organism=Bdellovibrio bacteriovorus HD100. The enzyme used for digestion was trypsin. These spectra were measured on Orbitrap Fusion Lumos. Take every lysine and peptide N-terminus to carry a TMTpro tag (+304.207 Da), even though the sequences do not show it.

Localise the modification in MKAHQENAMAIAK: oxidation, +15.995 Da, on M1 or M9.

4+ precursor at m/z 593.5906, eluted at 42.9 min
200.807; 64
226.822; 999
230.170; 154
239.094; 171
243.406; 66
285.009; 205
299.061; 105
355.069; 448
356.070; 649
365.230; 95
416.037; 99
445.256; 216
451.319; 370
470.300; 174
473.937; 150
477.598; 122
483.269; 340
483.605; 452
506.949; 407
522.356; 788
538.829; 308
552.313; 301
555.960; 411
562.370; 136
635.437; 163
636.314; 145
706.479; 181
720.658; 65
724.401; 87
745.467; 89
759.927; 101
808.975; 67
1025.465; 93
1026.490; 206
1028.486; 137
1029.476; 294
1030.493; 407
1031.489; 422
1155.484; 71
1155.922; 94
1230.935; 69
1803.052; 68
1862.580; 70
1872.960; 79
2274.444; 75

Supporting ion data: b7 3+ at 483.269, b8 3+ at 506.949 and b4 2+ at 538.829. Fit: M9, not M1. The site is M9, and the peptide is written MKAHQENAM(ox)AIAK.

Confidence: 0.99
Peak identities: 451.319 = y1, 522.356 = y2, 635.437 = y3, 706.479 = y4, 470.300 = b3 2+, 538.829 = b4 2+, 445.256 = b6 3+, 724.401 = b7 2+, 483.269 = b7 3+, 506.949 = b8 3+, 555.960 = b9 3+, 483.605 = b7 3+ 13C